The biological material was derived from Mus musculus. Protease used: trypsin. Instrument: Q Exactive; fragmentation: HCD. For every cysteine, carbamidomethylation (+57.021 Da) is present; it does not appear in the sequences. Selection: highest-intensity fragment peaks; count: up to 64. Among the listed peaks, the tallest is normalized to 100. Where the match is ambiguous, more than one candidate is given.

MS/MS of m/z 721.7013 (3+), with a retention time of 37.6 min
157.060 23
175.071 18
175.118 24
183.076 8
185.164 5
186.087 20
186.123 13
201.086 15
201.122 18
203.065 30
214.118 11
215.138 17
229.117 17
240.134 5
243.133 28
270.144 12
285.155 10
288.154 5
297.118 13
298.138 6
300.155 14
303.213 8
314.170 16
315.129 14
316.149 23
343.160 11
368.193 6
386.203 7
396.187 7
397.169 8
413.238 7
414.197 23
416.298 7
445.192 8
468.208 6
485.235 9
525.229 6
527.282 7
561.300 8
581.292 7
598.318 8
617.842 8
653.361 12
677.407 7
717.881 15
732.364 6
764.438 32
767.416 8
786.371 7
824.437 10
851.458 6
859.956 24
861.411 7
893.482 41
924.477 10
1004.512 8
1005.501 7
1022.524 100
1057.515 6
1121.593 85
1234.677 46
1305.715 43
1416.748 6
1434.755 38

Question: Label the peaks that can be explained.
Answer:
- y1, 175.118
- y2, 303.213
- y3, 416.298
- y5, 677.407
- y6, 764.438
- y7, 893.482
- y8, 1022.524
- y9, 1121.593
- y9++, 561.300
- y10, 1234.677
- y10++, 617.842
- y11, 1305.715
- y11++, 653.361
- y12, 1434.755
- y12++, 717.881
- y13++, 767.416
- y14++, 824.437
- y15++, 859.956
- y16++, 924.477
- b2, 203.065
- b3, 316.149
- b4, 445.192
- y8-H2O, 1004.512
- y8-NH3, 1005.501
- y12-H2O, 1416.748
- b3-H2O, 298.138
- a2, 175.071
- a3, 288.154
- int EA-H2O, 183.076
- int AN, 186.087
- int NV-CO, 186.123
- int EA, 201.086
- int DL-CO, 201.122
- int NV, 214.118
- int LE-CO, 215.138
- int DL, 229.117
- int LE, 243.133
- int ANV, 285.155
- int EAN-H2O, 297.118
- int VEA, 300.155
- int LEA, 314.170
- int EAN, 315.129
- int NVE, 343.160
- int VEAL, 413.238
- int EANV, 414.197

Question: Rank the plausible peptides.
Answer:
1. SDLEANVEALVEESNFLKR - 0.99

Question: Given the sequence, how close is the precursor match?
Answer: The mass error is -1.6 ppm, as the calculated m/z is 721.7025.

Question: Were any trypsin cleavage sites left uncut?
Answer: The enzyme failed to cut after K18, giving a count of 1.

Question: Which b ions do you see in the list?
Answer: b2, b3 and b4.

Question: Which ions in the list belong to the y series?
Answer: y1, y2, y3, y5, y6, y7, y8, y9, y10, y11, y12, y13, y14, y15 and y16.